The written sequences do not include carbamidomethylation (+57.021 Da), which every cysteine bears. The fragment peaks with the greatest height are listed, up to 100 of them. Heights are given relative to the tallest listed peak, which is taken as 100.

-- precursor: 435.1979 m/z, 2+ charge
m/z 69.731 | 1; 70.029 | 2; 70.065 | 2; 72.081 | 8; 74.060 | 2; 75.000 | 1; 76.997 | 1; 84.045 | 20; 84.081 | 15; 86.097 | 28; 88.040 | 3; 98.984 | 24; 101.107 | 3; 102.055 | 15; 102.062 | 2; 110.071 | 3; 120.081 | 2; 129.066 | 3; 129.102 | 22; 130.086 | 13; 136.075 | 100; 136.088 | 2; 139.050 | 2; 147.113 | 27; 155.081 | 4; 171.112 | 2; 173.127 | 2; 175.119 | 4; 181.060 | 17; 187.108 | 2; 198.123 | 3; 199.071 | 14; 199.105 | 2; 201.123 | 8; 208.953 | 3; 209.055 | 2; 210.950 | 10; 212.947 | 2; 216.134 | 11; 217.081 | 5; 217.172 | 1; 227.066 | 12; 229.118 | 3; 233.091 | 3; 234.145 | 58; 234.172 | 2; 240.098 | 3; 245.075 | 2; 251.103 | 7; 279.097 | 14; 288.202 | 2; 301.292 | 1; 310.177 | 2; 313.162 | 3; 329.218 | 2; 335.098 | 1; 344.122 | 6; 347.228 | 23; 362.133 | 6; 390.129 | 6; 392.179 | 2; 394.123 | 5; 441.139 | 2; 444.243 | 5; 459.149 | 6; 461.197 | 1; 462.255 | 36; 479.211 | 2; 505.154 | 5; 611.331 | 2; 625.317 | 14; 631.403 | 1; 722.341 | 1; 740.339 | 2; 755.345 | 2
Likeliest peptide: EDYDLSK (confidence 0.99)
Precursor neutral mass: 868.381 Da | Order not fixed by the main ion series: none
Fragment ions: 136.075 [Imm-Y] | 234.145 [y2] | 462.255 [y4] | 86.097 [Imm-L/I] | 147.113 [y1] | 347.228 [y3] | 129.102 [y1-H2O] | 84.045 [Imm-E-H2O] | 84.081 [Imm-K-NH3] | 102.055 [a1] | 279.097 [internal DY] | 625.317 [y5] | 130.086 [y1-NH3] | 227.066 [b2-H2O] | 216.134 [y2-H2O] | 201.123 [internal LS] | 251.103 [internal DY-CO] | 390.129 [b3-H2O] | 444.243 [y4-H2O] | 394.123 [internal DYD] | 505.154 [b4-H2O] | 217.081 [a2] | 229.118 [internal DL] | 101.107 [Imm-K] | 313.162 [y5++] | 88.040 [Imm-D] | 740.339 [y6] | 329.218 [y3-H2O] | 392.179 [internal YDL] | 479.211 [internal YDLS] | 173.127 [internal LS-CO] | 245.075 [b2]

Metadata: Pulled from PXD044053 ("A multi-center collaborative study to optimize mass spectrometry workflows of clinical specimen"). This one is from Homo sapiens. The protease used was trypsin. The fragmentation method was HCD.